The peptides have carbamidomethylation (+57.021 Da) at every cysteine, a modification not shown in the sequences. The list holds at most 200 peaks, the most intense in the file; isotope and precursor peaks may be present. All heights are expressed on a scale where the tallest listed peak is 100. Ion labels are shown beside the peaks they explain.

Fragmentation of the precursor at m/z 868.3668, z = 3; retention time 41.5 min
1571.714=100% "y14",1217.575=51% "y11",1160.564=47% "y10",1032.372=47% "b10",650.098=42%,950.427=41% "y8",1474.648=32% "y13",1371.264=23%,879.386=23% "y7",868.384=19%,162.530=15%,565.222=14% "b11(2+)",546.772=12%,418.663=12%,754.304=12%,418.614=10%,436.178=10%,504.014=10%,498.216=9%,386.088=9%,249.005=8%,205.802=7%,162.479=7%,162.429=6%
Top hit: GGDKEDEDEGPPCGPIACNETVEK (prob. 90%)
Mods: only the fixed ones
Monoisotopic mass: 2602.0799 Da
Precursor mass error: -0.5 ppm
Matched intensity: 63%
Bond coverage: 6 of 23
Measured neutral mass: 2602.079 Da

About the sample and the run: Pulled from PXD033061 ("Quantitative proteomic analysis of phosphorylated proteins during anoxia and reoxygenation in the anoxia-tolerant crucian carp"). Taxon: Carassius carassius. The sample: material: brain; extract: phosphopeptides (TiO2 enrichment). Protein cleavage by trypsin. Spectra from Q Exactive.